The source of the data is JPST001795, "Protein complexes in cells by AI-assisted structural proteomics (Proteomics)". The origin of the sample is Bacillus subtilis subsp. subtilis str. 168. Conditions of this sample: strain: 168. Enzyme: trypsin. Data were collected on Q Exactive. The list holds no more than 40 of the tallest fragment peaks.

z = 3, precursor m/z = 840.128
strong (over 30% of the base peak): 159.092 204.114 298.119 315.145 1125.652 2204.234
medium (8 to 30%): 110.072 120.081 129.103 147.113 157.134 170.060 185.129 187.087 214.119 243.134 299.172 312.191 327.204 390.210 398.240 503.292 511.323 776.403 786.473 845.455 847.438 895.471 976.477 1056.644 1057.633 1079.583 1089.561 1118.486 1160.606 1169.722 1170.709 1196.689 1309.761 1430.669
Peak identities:
imm. H: 110.072
imm. F: 120.081
y1-18: 129.103
y1: 147.113
internal AL-28: 157.134
imm. W: 159.092
internal AL: 185.129
internal EL: 243.134
b2-17: 298.119
b2: 315.145
y8: 786.473
y11: 1125.652
y12: 1196.689
y13: 1309.761
y21: 2204.234
First choice: WQPDFITALHIAPELPVGTIATK
Probability: 90%
Modifications: none; Theoretical neutral mass: 2517.3631 Da; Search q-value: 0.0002; Protein: N-acetyldiaminopimelate deacetylase (ykuR, O34916); Location: 145-167; Measured neutral mass: 2517.362 Da; Residues whose order the peaks leave open: W1-Q2, P3-H10, P13-L15, P16-T22